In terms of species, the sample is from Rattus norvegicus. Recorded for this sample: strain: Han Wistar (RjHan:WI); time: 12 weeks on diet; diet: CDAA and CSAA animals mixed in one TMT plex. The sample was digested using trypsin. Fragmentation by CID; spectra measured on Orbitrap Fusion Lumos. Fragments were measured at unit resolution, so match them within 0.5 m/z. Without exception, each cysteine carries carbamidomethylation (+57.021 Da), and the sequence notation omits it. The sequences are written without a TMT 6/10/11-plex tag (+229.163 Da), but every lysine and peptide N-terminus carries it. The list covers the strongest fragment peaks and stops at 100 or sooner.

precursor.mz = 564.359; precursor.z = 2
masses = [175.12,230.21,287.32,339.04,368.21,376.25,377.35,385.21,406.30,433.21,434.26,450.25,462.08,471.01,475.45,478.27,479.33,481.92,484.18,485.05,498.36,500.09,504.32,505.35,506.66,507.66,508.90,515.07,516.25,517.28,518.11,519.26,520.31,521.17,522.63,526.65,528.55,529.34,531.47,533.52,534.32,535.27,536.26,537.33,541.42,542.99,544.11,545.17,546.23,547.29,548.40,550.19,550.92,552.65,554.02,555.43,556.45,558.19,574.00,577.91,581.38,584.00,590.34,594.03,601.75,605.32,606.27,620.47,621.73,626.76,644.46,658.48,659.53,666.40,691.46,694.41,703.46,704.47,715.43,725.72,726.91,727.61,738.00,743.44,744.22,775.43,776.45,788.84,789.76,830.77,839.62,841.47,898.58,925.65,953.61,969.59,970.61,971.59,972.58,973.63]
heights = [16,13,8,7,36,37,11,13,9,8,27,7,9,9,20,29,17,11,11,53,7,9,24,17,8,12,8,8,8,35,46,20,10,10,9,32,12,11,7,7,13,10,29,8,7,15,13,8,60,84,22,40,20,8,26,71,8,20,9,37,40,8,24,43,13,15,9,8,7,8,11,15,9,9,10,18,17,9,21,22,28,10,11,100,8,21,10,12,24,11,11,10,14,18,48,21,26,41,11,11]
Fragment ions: y1 (175.12), b1 (287.32), y3-NH3 (368.21), y3 (385.21), a2 (406.30), b2 (434.26), b3 (547.29), b3 isotope (548.40), precursor-H2O^2+ (555.43), y5 (581.38), b4 (644.46), y6 (694.41), b5 (743.44), y7 (841.47), b7 (953.61)
Possible sequences:
1. GFLPVPLR [very high, 99%]
Formula: C52[13C]4H91N12[15N]O11; Bond coverage: 6 of 7; Protein: procollagen galactosyltransferase (Colgalt1, A6K9X0); Position in protein: 284-291; Observed mass: 1126.703 Da